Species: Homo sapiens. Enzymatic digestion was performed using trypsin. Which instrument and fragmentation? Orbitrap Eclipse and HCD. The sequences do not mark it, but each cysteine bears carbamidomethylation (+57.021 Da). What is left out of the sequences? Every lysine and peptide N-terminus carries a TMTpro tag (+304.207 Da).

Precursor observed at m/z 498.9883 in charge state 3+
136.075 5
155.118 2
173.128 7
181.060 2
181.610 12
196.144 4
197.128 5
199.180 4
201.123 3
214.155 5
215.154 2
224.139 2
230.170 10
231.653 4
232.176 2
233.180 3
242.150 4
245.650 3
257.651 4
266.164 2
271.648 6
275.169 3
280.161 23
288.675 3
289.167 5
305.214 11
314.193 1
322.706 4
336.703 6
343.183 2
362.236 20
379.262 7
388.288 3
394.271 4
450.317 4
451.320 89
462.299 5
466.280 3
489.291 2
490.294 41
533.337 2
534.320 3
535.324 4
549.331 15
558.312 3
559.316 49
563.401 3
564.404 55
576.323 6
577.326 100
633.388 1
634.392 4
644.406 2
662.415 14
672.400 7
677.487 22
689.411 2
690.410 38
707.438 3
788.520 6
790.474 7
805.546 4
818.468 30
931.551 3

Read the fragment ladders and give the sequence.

A neutral mass of 1493.943 Da follows from the precursor at m/z 498.9883 with charge 3+.

In the y series, reading runs from the C-terminus and begins at water plus a proton (19.018):
y1 451.320: +432.302 = K(+304.21)
y2 564.404: +113.084 = L/I
y3 677.487: +113.083 = L/I
y4 805.546: +128.059 = Q
From the end of the y ladder to the whole peptide (MH+): 689.40 = a gap, left open

b series from the N-terminal end, starting value H+ (1.007):
b1 362.236: +361.229 = G with the terminal +304.21
b2 490.294: +128.058 = Q
b3 577.326: +87.032 = S
b4 690.410: +113.084 = L/I
b5 818.468: +128.058 = Q
b6 931.551: +113.083 = L/I
Remaining mass between the last b ion and MH+ - H2O: 545.39 = a gap that may be K(+304.21) + L/I (this step gives no order)

This spectrum was matched to GQSLQLLK, which has a computed mass of 1493.943 Da. Telling L from I takes more than these masses.

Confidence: near certain, 99%
Ions assigned: int(SL-CO) at 173.128 | int(SL) at 201.123 | int(LQ-CO) at 214.155 | int(LQ) at 242.150 | tag ion at 305.214 | b(1) at 362.236 | y(1) at 451.320 | a(2) at 462.299 | b(2) at 490.294 | a(3) at 549.331 | b(3)-H2O at 559.316 | y(2) at 564.404 | b(3) at 577.326 | a(4) at 662.415 | b(4)-H2O at 672.400 | y(3) at 677.487 | b(4) at 690.410 | y(4)-NH3 at 788.520 | a(5) at 790.474 | y(4) at 805.546 | b(5) at 818.468 | b(6) at 931.551